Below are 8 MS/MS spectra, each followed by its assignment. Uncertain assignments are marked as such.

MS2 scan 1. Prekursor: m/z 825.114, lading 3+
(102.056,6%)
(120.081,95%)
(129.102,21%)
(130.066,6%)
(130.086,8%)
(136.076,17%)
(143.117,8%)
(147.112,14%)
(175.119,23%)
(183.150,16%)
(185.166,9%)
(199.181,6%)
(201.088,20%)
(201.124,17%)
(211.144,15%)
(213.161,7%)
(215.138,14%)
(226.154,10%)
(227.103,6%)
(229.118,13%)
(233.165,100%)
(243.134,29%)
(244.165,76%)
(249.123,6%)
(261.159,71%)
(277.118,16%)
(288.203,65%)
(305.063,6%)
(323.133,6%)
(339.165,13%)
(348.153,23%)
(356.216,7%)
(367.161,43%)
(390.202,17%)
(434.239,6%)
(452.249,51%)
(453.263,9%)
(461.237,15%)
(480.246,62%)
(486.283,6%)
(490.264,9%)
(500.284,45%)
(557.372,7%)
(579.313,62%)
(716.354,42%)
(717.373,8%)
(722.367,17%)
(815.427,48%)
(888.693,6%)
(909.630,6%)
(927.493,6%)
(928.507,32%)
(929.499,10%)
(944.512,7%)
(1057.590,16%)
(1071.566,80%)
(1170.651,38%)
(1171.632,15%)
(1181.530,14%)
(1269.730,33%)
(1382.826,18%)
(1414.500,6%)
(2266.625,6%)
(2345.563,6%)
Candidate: LFEAVEGMDVIVILNKTDLEPK
Probability correct: 0.99
Monoisotopic mass: 2472.3186 Da
Matched intensity: 39%
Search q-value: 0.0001
Neutral mass: 2472.320 Da
Order not fixed by the main ion series: L1-F2, V5-V10, V12-I13, N15-E20
Peak assignments:
(102.056,6%) imm(E)
(120.081,95%) imm(F)
(129.102,21%) y1-H2O
(130.066,6%) unassigned
(130.086,8%) y1-NH3
(136.076,17%) unassigned
(143.117,8%) unassigned
(147.112,14%) y1
(175.119,23%) unassigned
(183.150,16%) unassigned
(185.166,9%) unassigned
(199.181,6%) unassigned
(201.088,20%) unassigned
(201.124,17%) unassigned
(211.144,15%) unassigned
(213.161,7%) unassigned
(215.138,14%) unassigned
(226.154,10%) y2-H2O
(227.103,6%) unassigned
(229.118,13%) unassigned
(233.165,100%) a2
(243.134,29%) unassigned
(244.165,76%) y2
(249.123,6%) unassigned
(261.159,71%) b2
(277.118,16%) unassigned
(288.203,65%) unassigned
(305.063,6%) unassigned
(323.133,6%) unassigned
(339.165,13%) unassigned
(348.153,23%) internal-FEA
(356.216,7%) unassigned
(367.161,43%) unassigned
(390.202,17%) b3
(434.239,6%) unassigned
(452.249,51%) unassigned
(453.263,9%) unassigned
(461.237,15%) b4
(480.246,62%) unassigned
(486.283,6%) unassigned
(490.264,9%) unassigned
(500.284,45%) unassigned
(557.372,7%) unassigned
(579.313,62%) unassigned
(716.354,42%) unassigned
(717.373,8%) unassigned
(722.367,17%) unassigned
(815.427,48%) unassigned
(888.693,6%) unassigned
(909.630,6%) unassigned
(927.493,6%) unassigned
(928.507,32%) b17-NH3 2+
(929.499,10%) unassigned
(944.512,7%) y8
(1057.590,16%) y9
(1071.566,80%) unassigned
(1170.651,38%) unassigned
(1171.632,15%) y21-H2O 2+
(1181.530,14%) unassigned
(1269.730,33%) y11
(1382.826,18%) y12
(1414.500,6%) unassigned
(2266.625,6%) unassigned
(2345.563,6%) unassigned

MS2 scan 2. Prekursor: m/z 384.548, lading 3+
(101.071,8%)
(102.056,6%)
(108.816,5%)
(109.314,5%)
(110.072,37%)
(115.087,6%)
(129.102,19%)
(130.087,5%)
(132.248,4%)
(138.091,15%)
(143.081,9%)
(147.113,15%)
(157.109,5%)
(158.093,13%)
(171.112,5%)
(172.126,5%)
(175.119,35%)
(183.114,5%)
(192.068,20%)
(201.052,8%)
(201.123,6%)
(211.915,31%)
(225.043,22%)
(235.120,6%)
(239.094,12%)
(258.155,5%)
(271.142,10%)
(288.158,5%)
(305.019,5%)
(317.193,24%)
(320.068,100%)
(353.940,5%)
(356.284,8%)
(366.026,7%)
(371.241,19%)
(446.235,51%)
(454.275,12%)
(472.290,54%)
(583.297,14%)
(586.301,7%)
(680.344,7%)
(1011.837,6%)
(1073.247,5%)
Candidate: RTITPHEAAR
Probability correct: 0.99
Monoisotopic mass: 1150.6207 Da
Matched intensity: 47%
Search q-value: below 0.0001
Neutral mass: 1150.622 Da
Order not fixed by the main ion series: R1-T2
Peak assignments:
(101.071,8%) unassigned
(102.056,6%) imm(E)
(108.816,5%) unassigned
(109.314,5%) unassigned
(110.072,37%) imm(H)
(115.087,6%) internal-AA-CO
(129.102,19%) unassigned
(130.087,5%) unassigned
(132.248,4%) unassigned
(138.091,15%) unassigned
(143.081,9%) internal-AA
(147.113,15%) unassigned
(157.109,5%) y1-H2O
(158.093,13%) y1-NH3
(171.112,5%) unassigned
(172.126,5%) unassigned
(175.119,35%) y1
(183.114,5%) unassigned
(192.068,20%) unassigned
(201.052,8%) unassigned
(201.123,6%) unassigned
(211.915,31%) unassigned
(225.043,22%) unassigned
(235.120,6%) internal-PH
(239.094,12%) unassigned
(258.155,5%) b2
(271.142,10%) unassigned
(288.158,5%) unassigned
(305.019,5%) unassigned
(317.193,24%) y3
(320.068,100%) unassigned
(353.940,5%) unassigned
(356.284,8%) unassigned
(366.026,7%) unassigned
(371.241,19%) b3
(446.235,51%) y4
(454.275,12%) b4-H2O
(472.290,54%) b4
(583.297,14%) y5
(586.301,7%) unassigned
(680.344,7%) y6
(1011.837,6%) unassigned
(1073.247,5%) unassigned

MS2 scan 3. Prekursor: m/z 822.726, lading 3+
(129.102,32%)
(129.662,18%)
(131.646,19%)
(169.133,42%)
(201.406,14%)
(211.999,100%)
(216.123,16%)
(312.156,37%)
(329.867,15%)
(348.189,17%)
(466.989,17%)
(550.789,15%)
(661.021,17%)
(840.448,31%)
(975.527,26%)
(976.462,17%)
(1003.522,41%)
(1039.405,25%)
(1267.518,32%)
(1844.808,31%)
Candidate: RISKPEEYPVDLSEDC[+71.0371]WSNK
Probability correct: 0.90
Neutral mass: 2465.156 Da
Peak assignments:
(129.102,32%) y1-H2O
(129.662,18%) unassigned
(131.646,19%) unassigned
(169.133,42%) unassigned
(201.406,14%) unassigned
(211.999,100%) unassigned
(216.123,16%) unassigned
(312.156,37%) internal-PVD
(329.867,15%) unassigned
(348.189,17%) y3
(466.989,17%) unassigned
(550.789,15%) b9 2+
(661.021,17%) unassigned
(840.448,31%) b7
(975.527,26%) a8
(976.462,17%) unassigned
(1003.522,41%) b8
(1039.405,25%) y8
(1267.518,32%) y10
(1844.808,31%) unassigned

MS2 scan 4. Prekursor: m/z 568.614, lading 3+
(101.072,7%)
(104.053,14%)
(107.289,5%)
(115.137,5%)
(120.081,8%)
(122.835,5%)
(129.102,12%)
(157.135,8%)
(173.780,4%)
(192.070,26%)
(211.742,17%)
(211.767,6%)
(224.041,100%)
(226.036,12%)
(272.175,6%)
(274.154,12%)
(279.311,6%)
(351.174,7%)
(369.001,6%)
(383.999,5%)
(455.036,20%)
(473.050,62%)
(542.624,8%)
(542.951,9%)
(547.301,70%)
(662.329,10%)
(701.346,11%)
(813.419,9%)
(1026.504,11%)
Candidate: MNQLRDNGIDPFGAR
Probability correct: 0.60
Neutral mass: 1702.820 Da
Peak assignments:
(101.072,7%) imm(Q)
(104.053,14%) imm(M)
(107.289,5%) unassigned
(115.137,5%) unassigned
(120.081,8%) imm(F)
(122.835,5%) unassigned
(129.102,12%) unassigned
(157.135,8%) unassigned
(173.780,4%) unassigned
(192.070,26%) unassigned
(211.742,17%) unassigned
(211.767,6%) unassigned
(224.041,100%) unassigned
(226.036,12%) unassigned
(272.175,6%) unassigned
(274.154,12%) y5 2+
(279.311,6%) unassigned
(351.174,7%) unassigned
(369.001,6%) unassigned
(383.999,5%) unassigned
(455.036,20%) unassigned
(473.050,62%) unassigned
(542.624,8%) unassigned
(542.951,9%) unassigned
(547.301,70%) y5
(662.329,10%) y6
(701.346,11%) b12 2+
(813.419,9%) unassigned
(1026.504,11%) unassigned

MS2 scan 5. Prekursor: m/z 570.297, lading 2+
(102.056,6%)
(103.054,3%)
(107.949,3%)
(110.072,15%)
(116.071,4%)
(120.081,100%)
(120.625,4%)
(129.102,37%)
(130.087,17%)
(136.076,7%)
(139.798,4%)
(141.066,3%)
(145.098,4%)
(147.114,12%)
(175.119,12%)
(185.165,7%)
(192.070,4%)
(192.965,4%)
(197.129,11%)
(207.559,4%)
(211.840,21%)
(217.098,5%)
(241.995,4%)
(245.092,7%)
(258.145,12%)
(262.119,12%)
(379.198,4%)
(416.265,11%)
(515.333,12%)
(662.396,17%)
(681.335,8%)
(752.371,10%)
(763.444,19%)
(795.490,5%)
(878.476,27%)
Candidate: FNDTFVQIR
Probability correct: 0.99
Monoisotopic mass: 1138.5771 Da
Matched intensity: 50%
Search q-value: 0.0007
Neutral mass: 1138.579 Da
Order not fixed by the main ion series: F1-N2, Q7-I8
Peak assignments:
(102.056,6%) unassigned
(103.054,3%) unassigned
(107.949,3%) unassigned
(110.072,15%) unassigned
(116.071,4%) unassigned
(120.081,100%) imm(F)
(120.625,4%) unassigned
(129.102,37%) unassigned
(130.087,17%) unassigned
(136.076,7%) unassigned
(139.798,4%) unassigned
(141.066,3%) unassigned
(145.098,4%) unassigned
(147.114,12%) unassigned
(175.119,12%) y1
(185.165,7%) unassigned
(192.070,4%) unassigned
(192.965,4%) unassigned
(197.129,11%) unassigned
(207.559,4%) unassigned
(211.840,21%) unassigned
(217.098,5%) unassigned
(241.995,4%) unassigned
(245.092,7%) b2-NH3
(258.145,12%) unassigned
(262.119,12%) b2
(379.198,4%) unassigned
(416.265,11%) y3
(515.333,12%) y4
(662.396,17%) y5
(681.335,8%) unassigned
(752.371,10%) unassigned
(763.444,19%) y6
(795.490,5%) unassigned
(878.476,27%) y7

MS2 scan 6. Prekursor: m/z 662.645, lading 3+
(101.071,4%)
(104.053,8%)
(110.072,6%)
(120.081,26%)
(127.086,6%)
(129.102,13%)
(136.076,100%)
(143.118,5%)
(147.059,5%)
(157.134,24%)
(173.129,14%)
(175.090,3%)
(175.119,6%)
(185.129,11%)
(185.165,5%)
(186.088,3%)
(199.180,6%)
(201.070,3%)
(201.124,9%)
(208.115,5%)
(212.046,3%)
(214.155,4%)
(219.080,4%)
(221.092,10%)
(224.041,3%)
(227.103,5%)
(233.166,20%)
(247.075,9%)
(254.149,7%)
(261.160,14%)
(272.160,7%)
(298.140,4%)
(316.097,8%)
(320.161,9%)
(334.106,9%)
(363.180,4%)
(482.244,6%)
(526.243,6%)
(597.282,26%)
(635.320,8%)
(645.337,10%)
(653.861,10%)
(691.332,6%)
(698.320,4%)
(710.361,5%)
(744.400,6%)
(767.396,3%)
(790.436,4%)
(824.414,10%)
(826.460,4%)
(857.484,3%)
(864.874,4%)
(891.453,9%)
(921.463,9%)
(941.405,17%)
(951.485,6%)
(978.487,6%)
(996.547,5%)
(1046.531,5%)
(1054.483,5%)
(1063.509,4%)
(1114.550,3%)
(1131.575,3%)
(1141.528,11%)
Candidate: YGVVGQETC[+71.0371]GPGGIAYGMR
Probability correct: 0.90
Neutral mass: 1984.913 Da
Peak assignments:
(101.071,4%) imm(Q)
(104.053,8%) imm(M)
(110.072,6%) unassigned
(120.081,26%) unassigned
(127.086,6%) unassigned
(129.102,13%) unassigned
(136.076,100%) imm(Y)
(143.118,5%) unassigned
(147.059,5%) unassigned
(157.134,24%) unassigned
(173.129,14%) unassigned
(175.090,3%) unassigned
(175.119,6%) y1
(185.129,11%) unassigned
(185.165,5%) unassigned
(186.088,3%) unassigned
(199.180,6%) unassigned
(201.070,3%) unassigned
(201.124,9%) unassigned
(208.115,5%) unassigned
(212.046,3%) unassigned
(214.155,4%) unassigned
(219.080,4%) unassigned
(221.092,10%) b2
(224.041,3%) unassigned
(227.103,5%) unassigned
(233.166,20%) unassigned
(247.075,9%) unassigned
(254.149,7%) unassigned
(261.160,14%) unassigned
(272.160,7%) unassigned
(298.140,4%) unassigned
(316.097,8%) unassigned
(320.161,9%) b3
(334.106,9%) unassigned
(363.180,4%) y3
(482.244,6%) unassigned
(526.243,6%) y4
(597.282,26%) y5
(635.320,8%) unassigned
(645.337,10%) unassigned
(653.861,10%) unassigned
(691.332,6%) unassigned
(698.320,4%) unassigned
(710.361,5%) y6
(744.400,6%) unassigned
(767.396,3%) y7
(790.436,4%) unassigned
(824.414,10%) y8
(826.460,4%) unassigned
(857.484,3%) unassigned
(864.874,4%) unassigned
(891.453,9%) unassigned
(921.463,9%) y9
(941.405,17%) unassigned
(951.485,6%) unassigned
(978.487,6%) y10
(996.547,5%) unassigned
(1046.531,5%) unassigned
(1054.483,5%) unassigned
(1063.509,4%) unassigned
(1114.550,3%) unassigned
(1131.575,3%) unassigned
(1141.528,11%) unassigned

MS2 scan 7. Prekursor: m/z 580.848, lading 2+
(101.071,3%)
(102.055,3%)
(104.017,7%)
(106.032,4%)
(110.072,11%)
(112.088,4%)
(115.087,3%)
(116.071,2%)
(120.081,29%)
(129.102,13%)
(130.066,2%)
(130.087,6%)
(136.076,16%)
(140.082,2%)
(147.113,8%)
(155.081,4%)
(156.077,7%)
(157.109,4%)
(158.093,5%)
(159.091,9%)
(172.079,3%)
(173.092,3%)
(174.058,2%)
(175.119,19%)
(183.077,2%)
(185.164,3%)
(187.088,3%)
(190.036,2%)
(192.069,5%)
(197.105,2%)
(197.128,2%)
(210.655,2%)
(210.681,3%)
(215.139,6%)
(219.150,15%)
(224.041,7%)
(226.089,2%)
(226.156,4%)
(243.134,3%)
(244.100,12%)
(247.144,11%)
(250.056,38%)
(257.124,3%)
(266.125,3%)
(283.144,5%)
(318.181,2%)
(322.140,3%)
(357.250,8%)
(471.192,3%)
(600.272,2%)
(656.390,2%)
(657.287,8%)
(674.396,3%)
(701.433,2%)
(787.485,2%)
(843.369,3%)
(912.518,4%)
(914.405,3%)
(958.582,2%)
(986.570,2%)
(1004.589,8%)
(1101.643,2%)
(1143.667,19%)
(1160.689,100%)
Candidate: RGFVLTLQAR
Probability correct: 0.99
Monoisotopic mass: 1159.6826 Da
Matched intensity: 39%
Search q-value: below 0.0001
Neutral mass: 1159.681 Da
Order not fixed by the main ion series: G2-V4, L5-T6, Q8-A9
Peak assignments:
(101.071,3%) imm(Q)
(102.055,3%) unassigned
(104.017,7%) unassigned
(106.032,4%) unassigned
(110.072,11%) unassigned
(112.088,4%) imm(R-NH3)
(115.087,3%) unassigned
(116.071,2%) unassigned
(120.081,29%) imm(F)
(129.102,13%) unassigned
(130.066,2%) unassigned
(130.087,6%) unassigned
(136.076,16%) unassigned
(140.082,2%) unassigned
(147.113,8%) unassigned
(155.081,4%) unassigned
(156.077,7%) unassigned
(157.109,4%) y1-H2O
(158.093,5%) y1-NH3
(159.091,9%) unassigned
(172.079,3%) unassigned
(173.092,3%) unassigned
(174.058,2%) unassigned
(175.119,19%) y1
(183.077,2%) unassigned
(185.164,3%) unassigned
(187.088,3%) unassigned
(190.036,2%) unassigned
(192.069,5%) unassigned
(197.105,2%) b2-NH3
(197.128,2%) unassigned
(210.655,2%) unassigned
(210.681,3%) unassigned
(215.139,6%) unassigned
(219.150,15%) unassigned
(224.041,7%) unassigned
(226.089,2%) unassigned
(226.156,4%) unassigned
(243.134,3%) unassigned
(244.100,12%) unassigned
(247.144,11%) unassigned
(250.056,38%) unassigned
(257.124,3%) unassigned
(266.125,3%) unassigned
(283.144,5%) unassigned
(318.181,2%) unassigned
(322.140,3%) unassigned
(357.250,8%) unassigned
(471.192,3%) unassigned
(600.272,2%) unassigned
(656.390,2%) b6-H2O
(657.287,8%) unassigned
(674.396,3%) b6
(701.433,2%) y6
(787.485,2%) b7
(843.369,3%) unassigned
(912.518,4%) unassigned
(914.405,3%) unassigned
(958.582,2%) a9
(986.570,2%) b9
(1004.589,8%) y9
(1101.643,2%) unassigned
(1143.667,19%) unassigned
(1160.689,100%) p

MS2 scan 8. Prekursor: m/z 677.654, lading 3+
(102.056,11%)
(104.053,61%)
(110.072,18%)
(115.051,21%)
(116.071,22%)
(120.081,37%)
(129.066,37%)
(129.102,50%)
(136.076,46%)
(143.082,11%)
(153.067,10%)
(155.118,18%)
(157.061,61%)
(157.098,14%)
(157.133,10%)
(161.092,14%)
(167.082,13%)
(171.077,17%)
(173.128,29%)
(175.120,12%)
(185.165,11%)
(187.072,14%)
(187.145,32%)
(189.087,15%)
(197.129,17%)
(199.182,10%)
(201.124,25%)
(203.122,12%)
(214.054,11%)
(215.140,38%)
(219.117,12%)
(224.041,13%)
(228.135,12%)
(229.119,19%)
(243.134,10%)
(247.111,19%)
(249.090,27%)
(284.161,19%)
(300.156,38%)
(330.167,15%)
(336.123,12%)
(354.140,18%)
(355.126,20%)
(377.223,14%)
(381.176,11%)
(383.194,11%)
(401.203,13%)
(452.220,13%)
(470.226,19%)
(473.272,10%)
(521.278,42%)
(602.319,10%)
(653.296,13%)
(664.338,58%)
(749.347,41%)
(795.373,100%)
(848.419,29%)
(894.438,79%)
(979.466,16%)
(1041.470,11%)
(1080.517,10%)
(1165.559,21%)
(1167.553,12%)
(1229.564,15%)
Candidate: NSSTIDALSTM[Oxidation]VMEGSMIK
Probability correct: 0.90
Monoisotopic mass: 2029.9370 Da
Matched intensity: 33%
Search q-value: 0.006
Neutral mass: 2029.940 Da
Order not fixed by the main ion series: N1-L8, S9-T10, E14-K19
Peak assignments:
(102.056,11%) imm(E)
(104.053,61%) imm(M)
(110.072,18%) unassigned
(115.051,21%) unassigned
(116.071,22%) unassigned
(120.081,37%) unassigned
(129.066,37%) unassigned
(129.102,50%) y1-H2O
(136.076,46%) unassigned
(143.082,11%) unassigned
(153.067,10%) unassigned
(155.118,18%) unassigned
(157.061,61%) unassigned
(157.098,14%) unassigned
(157.133,10%) unassigned
(161.092,14%) unassigned
(167.082,13%) unassigned
(171.077,17%) unassigned
(173.128,29%) unassigned
(175.120,12%) unassigned
(185.165,11%) unassigned
(187.072,14%) unassigned
(187.145,32%) unassigned
(189.087,15%) unassigned
(197.129,17%) unassigned
(199.182,10%) unassigned
(201.124,25%) unassigned
(203.122,12%) unassigned
(214.054,11%) unassigned
(215.140,38%) unassigned
(219.117,12%) unassigned
(224.041,13%) unassigned
(228.135,12%) unassigned
(229.119,19%) unassigned
(243.134,10%) unassigned
(247.111,19%) unassigned
(249.090,27%) unassigned
(284.161,19%) unassigned
(300.156,38%) internal-IDA
(330.167,15%) internal-TID
(336.123,12%) internal-STM[Oxidation]
(354.140,18%) unassigned
(355.126,20%) unassigned
(377.223,14%) unassigned
(381.176,11%) unassigned
(383.194,11%) unassigned
(401.203,13%) internal-TIDA
(452.220,13%) unassigned
(470.226,19%) unassigned
(473.272,10%) unassigned
(521.278,42%) unassigned
(602.319,10%) unassigned
(653.296,13%) unassigned
(664.338,58%) y6
(749.347,41%) unassigned
(795.373,100%) y7
(848.419,29%) unassigned
(894.438,79%) y8
(979.466,16%) unassigned
(1041.470,11%) y9
(1080.517,10%) unassigned
(1165.559,21%) y11-CH4SO
(1167.553,12%) unassigned
(1229.564,15%) y11

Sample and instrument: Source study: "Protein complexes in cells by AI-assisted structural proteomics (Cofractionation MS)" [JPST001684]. Sample species: Bacillus subtilis subsp. subtilis str. 168. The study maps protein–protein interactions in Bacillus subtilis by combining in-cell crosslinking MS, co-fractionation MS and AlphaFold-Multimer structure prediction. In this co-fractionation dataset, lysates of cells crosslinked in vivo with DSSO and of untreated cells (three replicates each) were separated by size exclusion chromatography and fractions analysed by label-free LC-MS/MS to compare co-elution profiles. Proteins were cut into peptides with trypsin. The mass spectrometer was Q Exactive.